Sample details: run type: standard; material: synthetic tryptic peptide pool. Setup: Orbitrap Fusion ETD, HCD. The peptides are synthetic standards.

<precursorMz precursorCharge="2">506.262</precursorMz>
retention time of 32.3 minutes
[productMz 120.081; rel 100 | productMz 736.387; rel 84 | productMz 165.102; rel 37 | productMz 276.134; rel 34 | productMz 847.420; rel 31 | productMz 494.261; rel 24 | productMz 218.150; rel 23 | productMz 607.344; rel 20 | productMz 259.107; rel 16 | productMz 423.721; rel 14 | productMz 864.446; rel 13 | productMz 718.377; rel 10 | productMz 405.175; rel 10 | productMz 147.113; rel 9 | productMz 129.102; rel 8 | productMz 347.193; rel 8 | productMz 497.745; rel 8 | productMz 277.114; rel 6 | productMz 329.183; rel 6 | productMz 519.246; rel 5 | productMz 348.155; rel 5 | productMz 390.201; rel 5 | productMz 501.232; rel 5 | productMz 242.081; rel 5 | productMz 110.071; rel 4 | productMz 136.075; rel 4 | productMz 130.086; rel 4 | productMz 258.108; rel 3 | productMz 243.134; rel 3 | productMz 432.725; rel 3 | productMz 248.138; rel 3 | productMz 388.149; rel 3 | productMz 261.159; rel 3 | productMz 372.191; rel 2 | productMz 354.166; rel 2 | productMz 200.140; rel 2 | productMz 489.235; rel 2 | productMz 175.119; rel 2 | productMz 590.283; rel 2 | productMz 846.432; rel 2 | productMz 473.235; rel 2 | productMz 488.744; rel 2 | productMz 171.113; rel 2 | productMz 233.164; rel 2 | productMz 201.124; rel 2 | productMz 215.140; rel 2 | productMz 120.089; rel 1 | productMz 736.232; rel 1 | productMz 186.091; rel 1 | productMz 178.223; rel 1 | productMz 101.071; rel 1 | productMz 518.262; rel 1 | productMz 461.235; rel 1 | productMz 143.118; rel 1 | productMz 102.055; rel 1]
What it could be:
  FQEIFEAK (0.99)
Elemental formula: C48H70N10O14
Calculated monoisotopic mass: 1010.5073 Da
Share of listed intensity explained: 82%
Specificity: one end was not made by the enzyme
Order not fixed by the main ion series: none
Annotated peaks: imm F 120.081, y6+ 736.387, b2+ 276.134, y4+ 494.261, y2+ 218.150, y5+ 607.344, b2-NH3+ 259.107, y7-H2O++ 423.721, y7+ 864.446, y6-H2O+ 718.377, b3+ 405.175, y1+ 147.113, y1-H2O+ 129.102, y3+ 347.193, precursor-NH3++ 497.745, int(FE) 277.114, y3-H2O+ 329.183, int(EIFE) 519.246, int(FEA) 348.155, int(EIF) 390.201, b4-NH3+ 501.232, y1-NH3+ 130.086, int(QE) 258.108, int(EI) 243.134, y7++ 432.725, a2+ 248.138, b3-NH3+ 388.149, int(IF) 261.159, int(EIF-H2O) 372.191, y2-H2O+ 200.140, y7-H2O+ 846.432, int(IF-CO) 233.164, y2-NH3+ 201.124, int(EI-CO) 215.140, imm Q 101.071, b4+ 518.262, int(IFEA) 461.235, imm E 102.055